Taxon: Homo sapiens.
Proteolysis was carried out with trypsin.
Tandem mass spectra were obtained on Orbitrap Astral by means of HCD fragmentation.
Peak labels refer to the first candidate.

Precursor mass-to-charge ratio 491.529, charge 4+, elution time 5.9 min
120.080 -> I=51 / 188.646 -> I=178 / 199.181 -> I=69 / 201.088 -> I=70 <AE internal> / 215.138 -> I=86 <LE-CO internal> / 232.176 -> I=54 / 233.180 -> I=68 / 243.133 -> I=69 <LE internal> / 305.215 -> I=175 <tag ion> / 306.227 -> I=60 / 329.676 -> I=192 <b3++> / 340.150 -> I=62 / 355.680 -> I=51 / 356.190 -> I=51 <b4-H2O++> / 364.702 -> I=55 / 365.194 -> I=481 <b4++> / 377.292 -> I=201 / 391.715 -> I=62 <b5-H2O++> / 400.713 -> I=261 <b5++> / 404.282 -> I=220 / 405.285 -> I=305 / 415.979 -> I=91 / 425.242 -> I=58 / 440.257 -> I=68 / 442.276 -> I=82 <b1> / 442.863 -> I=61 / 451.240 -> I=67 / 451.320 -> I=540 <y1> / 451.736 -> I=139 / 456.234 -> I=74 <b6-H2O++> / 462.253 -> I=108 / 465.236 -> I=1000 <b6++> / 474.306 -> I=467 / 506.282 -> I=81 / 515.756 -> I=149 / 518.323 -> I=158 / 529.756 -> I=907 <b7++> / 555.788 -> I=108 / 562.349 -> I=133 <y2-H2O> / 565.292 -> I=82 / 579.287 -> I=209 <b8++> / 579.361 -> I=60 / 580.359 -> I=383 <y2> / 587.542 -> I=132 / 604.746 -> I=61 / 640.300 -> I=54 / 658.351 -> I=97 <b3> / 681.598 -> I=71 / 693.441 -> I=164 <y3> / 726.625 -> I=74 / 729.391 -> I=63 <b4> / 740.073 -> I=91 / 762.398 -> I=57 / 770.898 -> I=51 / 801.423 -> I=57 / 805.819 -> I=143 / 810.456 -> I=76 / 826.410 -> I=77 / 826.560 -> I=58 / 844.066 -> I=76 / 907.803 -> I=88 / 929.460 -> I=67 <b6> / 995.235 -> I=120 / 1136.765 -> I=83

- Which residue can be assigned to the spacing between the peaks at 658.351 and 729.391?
  Peak-to-peak difference 71.040; matches alanine (A), residue mass 71.037.

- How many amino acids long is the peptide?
  Residues: 12.

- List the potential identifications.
  [TMTpro]-HTDAAEEVLLEK[TMTpro]
Confidence: near certain

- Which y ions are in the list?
  y1, y2 and y3.